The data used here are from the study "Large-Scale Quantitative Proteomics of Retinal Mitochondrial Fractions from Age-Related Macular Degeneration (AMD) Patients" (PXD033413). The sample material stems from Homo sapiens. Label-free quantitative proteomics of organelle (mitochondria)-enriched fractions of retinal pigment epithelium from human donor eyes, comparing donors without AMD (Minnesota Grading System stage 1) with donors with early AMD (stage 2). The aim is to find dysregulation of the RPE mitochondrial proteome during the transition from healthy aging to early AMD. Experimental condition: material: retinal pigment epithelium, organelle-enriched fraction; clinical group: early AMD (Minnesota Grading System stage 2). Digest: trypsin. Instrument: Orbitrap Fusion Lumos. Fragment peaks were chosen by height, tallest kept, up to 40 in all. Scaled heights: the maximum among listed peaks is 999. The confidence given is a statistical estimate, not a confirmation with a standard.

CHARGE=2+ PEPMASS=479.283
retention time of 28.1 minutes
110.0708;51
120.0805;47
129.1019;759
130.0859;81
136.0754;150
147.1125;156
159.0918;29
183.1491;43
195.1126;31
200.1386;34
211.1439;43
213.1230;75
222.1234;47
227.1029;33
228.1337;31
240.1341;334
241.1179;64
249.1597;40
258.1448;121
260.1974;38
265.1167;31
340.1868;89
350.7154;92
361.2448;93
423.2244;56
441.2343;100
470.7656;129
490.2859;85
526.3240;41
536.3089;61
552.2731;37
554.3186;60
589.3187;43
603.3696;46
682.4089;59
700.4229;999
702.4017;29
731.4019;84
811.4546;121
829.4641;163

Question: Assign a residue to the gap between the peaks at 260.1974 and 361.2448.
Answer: The gap amounts to 101.0474; the matching residue is threonine (T) at residue mass 101.0477.

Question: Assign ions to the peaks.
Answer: 147.1125: y1; 260.1974: y2; 361.2448: y3; 490.2859: y4; 603.3696: y5; 700.4229: y6; 350.7154: y6++; 829.4641: y7; 258.1448: b2; 811.4546: b7; 129.1019: y1-H2O; 130.0859: y1-NH3; 682.4089: y6-H2O; 240.1341: b2-H2O; 241.1179: b2-NH3; 470.7656: precursor-NH3++; 183.1491: PL-CO internal; 211.1439: PL internal; 227.1029: EP internal; 340.1868: EPL internal; 441.2343: PLET internal; 554.3186: PLETL internal

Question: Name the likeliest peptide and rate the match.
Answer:
1. KEPLETLK (almost certain, 99%)